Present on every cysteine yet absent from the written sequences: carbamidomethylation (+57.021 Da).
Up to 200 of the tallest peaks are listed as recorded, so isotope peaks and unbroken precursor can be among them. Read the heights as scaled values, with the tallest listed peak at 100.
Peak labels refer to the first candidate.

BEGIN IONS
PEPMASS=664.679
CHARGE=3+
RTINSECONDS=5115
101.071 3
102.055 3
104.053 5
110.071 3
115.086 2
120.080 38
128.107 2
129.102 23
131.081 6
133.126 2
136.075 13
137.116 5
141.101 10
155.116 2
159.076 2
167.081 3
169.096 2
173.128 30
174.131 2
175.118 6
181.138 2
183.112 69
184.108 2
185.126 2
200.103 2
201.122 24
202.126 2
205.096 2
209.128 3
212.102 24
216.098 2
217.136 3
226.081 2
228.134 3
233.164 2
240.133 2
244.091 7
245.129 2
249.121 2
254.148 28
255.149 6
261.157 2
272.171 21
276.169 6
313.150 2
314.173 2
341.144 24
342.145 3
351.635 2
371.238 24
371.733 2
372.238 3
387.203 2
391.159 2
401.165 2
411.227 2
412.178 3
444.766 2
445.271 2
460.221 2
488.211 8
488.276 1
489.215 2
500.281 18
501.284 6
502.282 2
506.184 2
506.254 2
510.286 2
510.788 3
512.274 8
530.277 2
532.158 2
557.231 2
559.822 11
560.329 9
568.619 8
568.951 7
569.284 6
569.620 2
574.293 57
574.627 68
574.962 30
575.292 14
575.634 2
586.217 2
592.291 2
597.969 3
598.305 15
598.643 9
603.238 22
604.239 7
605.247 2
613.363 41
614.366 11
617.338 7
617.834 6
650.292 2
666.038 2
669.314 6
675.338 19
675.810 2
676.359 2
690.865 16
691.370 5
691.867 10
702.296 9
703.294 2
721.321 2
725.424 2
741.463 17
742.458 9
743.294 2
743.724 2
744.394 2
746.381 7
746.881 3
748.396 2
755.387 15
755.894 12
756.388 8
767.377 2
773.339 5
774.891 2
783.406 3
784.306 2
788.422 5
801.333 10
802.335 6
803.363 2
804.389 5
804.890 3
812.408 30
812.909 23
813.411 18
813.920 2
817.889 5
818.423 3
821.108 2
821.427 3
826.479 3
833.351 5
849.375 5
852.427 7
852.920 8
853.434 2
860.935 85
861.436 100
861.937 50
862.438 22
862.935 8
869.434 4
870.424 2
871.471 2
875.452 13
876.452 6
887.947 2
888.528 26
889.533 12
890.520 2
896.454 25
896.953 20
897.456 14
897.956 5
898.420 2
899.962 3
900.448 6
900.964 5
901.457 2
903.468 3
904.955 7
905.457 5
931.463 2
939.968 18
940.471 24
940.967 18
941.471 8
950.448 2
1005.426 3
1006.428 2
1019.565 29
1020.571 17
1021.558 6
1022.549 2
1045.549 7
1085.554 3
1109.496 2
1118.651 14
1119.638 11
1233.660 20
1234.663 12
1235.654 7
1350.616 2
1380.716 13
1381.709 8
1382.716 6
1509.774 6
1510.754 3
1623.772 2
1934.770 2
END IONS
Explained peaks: y1 (175.118), y2 (272.171), y3 (371.238), y4 (500.281), y5 (613.363), y6 (741.463), y7 (888.528), y7 2+ (444.766), y8 (1019.565), y8 2+ (510.286), y9 2+ (559.822), y10 (1233.660), y10 2+ (617.338), y11 (1380.716), y11 2+ (690.865), y12 (1509.774), y12 2+ (755.387), y13 2+ (812.408), y14 3+ (574.293), y15 2+ (896.454), y15 3+ (597.969), y16 2+ (939.968), b2 (201.122), b15 2+ (860.935), y12-H2O 2+ (746.381), y15-NH3 2+ (887.947), y16-NH3 2+ (931.463), b2-H2O (183.112), b3-H2O (254.148), b16-H2O 2+ (900.448), a2 (173.128), internal SA-CO (131.081), internal AP-CO (141.101), internal SA (159.076), internal AP (169.096), internal PN-CO (184.108), internal PN (212.102), internal NE-CO (216.098), internal NE-H2O (226.081), internal NE (244.091), internal FK (276.169), internal PNE (341.144), internal NEF (391.159), internal APNE (412.178), internal PNEF (488.211), internal NEFD (506.184), internal PNEFD (603.238), imm(E) (102.055), imm(M) (104.053), imm(F) (120.080), a2 iso1 (174.131), b2 iso1 (202.126), b3-H2O iso1 (255.149), internal PNE iso1 (342.145), y3 iso1 (372.238), y7 2+ iso1 (445.271), internal PNEF iso1 (489.215), y4 iso1 (501.284), y4 iso2 (502.282), y8 2+ iso1 (510.788), y9 2+ iso1 (560.329), y14 3+ iso1 (574.627), y14 3+ iso2 (574.962), y14 3+ iso3 (575.292), internal PNEFD iso1 (604.239), internal PNEFD iso2 (605.247), y5 iso1 (614.366), y11 2+ iso1 (691.370), y12-H2O 2+ iso1 (746.881), y12 2+ iso1 (755.894), y12 2+ iso2 (756.388), y13 2+ iso1 (812.909), y13 2+ iso2 (813.411), b15 2+ iso1 (861.436), b15 2+ iso2 (861.937), b15 2+ iso3 (862.438), y7 iso1 (889.533), y15 2+ iso1 (896.953), y15 2+ iso2 (897.456), y15 2+ iso3 (897.956), y16 2+ iso1 (940.471), y16 2+ iso2 (940.967), y16 2+ iso3 (941.471), y8 iso1 (1020.571), y10 iso1 (1234.663), y11 iso1 (1381.709), y11 iso2 (1382.716)
Proposed peptides:
- ISAPNEFDVMFKLEVPR, secure, 99%
Mods: none | From protein: Cyclic GMP-AMP synthase (CGAS, Q8N884) | Organism: Homo sapiens | Measured neutral mass: 1991.015 Da

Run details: Species sampled: Homo sapiens. Conditions of this sample: extract: whole proteome; method: triplex SILAC (light/medium/heavy), basic reversed-phase fractionation, Q Exactive; silac mix: light lenalidomide 1 uM, medium lenalidomide 10 uM, heavy DMSO; fraction: 20. Proteolytic enzyme: trypsin. Fragmentation | HCD.